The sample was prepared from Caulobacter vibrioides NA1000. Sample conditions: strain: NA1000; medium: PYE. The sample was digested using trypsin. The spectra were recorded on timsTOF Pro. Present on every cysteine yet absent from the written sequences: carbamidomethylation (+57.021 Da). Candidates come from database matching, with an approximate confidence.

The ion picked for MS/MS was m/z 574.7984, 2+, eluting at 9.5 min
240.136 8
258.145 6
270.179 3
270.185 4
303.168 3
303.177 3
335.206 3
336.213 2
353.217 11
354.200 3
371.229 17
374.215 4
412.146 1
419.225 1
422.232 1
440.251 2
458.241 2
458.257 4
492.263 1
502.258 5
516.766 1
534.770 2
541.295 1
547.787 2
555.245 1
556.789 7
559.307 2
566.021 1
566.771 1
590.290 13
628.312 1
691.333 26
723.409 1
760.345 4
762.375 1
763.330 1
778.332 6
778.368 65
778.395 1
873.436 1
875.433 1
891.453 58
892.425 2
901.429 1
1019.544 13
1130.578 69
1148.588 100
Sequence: EKLSTSEAQR 0.99
Modifications: none | Formula: C46H81N15O19 | Error: -0.9 ppm | Matched intensity: 73% | Backbone bonds with an ion: 7 of 9 | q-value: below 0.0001 | From protein: DNA topoisomerase 4 subunit B (parE, O54479) | Residues: 398-407 | Taxon: Caulobacter vibrioides | Observed mass: 1147.582 Da | Order taken from the database: S6-E7, Q9-R10
Peaks accounted for:
y2	303.18
y3	374.22
y5	590.29
y6	691.33
y7	778.37
y8	891.45
y9	1019.54
b2	258.15
b3	371.23
b4	458.26
b5	559.31
y7-H2O	760.35
y8-H2O	873.44
b2-H2O	240.14
b3-H2O	353.22
b3-NH3	354.20
b4-H2O	440.25
b5-H2O	541.30
parent	1148.59